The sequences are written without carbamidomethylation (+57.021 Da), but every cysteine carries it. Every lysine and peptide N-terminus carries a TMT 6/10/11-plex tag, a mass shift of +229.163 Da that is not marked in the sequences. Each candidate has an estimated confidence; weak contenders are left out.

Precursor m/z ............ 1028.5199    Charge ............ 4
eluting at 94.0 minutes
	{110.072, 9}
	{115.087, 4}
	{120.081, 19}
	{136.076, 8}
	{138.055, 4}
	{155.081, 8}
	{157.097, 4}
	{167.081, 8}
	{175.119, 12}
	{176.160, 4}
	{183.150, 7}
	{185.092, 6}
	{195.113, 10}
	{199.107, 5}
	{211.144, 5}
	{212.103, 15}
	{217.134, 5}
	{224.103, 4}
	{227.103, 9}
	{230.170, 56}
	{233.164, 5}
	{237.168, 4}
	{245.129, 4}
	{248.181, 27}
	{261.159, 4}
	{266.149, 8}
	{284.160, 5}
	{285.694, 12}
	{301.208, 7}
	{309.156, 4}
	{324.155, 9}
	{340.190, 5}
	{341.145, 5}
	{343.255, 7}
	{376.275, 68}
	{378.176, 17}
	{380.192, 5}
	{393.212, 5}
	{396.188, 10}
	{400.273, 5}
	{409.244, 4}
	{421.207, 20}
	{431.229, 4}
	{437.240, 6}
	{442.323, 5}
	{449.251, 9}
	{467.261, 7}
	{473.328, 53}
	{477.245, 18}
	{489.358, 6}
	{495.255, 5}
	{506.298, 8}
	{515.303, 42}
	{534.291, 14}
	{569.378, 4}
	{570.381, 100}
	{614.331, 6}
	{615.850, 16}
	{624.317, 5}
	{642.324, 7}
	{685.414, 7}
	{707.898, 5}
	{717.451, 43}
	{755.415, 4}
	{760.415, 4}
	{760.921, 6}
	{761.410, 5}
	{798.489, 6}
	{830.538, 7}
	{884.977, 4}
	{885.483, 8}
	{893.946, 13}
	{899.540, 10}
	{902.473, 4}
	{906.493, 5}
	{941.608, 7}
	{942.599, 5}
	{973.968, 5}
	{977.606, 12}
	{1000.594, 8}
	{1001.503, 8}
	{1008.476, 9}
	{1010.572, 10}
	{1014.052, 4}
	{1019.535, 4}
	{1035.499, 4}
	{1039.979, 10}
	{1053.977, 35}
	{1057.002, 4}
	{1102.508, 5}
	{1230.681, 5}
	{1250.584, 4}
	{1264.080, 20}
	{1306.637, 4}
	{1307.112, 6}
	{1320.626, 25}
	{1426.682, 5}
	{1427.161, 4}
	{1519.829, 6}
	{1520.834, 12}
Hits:
  AVDPTCKPSPCDCCPPPELPGGPSVFIFPPK, near certain
Elemental formula: C176[13C]12H291N40[15N]3O51S4
Calculated monoisotopic mass: 4110.0696 Da
Error: -4.6 ppm
Share of listed intensity explained: 67%
Ions assigned:
  376.275 y1
  473.328 y2
  237.168 y2²⁺
  570.381 y3
  285.694 y3²⁺
  717.451 y4
  830.538 y5
  977.606 y6
  301.208 b1
  400.273 b2
  515.303 b3
  1230.681 b7
  615.850 b7²⁺
  707.898 b9²⁺
  893.946 b12²⁺
  973.968 b13²⁺
  1053.977 b14²⁺
  1102.508 b15²⁺
  1264.080 b18²⁺
  1320.626 b19²⁺
  155.081 PG internal
  157.097 PS-CO internal
  167.081 PS-H2O internal
  183.150 LP-CO internal
  185.092 PS internal
  195.113 PP internal
  199.107 PT internal
  211.144 LP internal
  212.103 PGG internal
  217.134 FP-CO internal
  227.103 PE internal
  233.164 FI-CO internal
  245.129 FP internal
  261.159 FI internal
  266.149 PSV-H2O internal
  284.160 PSV internal
  309.156 PGGP internal
  324.155 PPE internal
  340.190 PEL internal
  396.188 PGGPS internal
  421.207 PPPE internal
  431.229 PSVF internal
  437.240 PPEL internal
  495.255 PGGPSV internal
  534.291 PPPEL internal
  120.081 immonium F
  230.170 tag ion

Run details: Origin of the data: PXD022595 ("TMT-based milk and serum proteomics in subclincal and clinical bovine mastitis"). organism=Bos taurus. The proteins had been digested by trypsin. Tandem mass spectra were obtained on Q Exactive.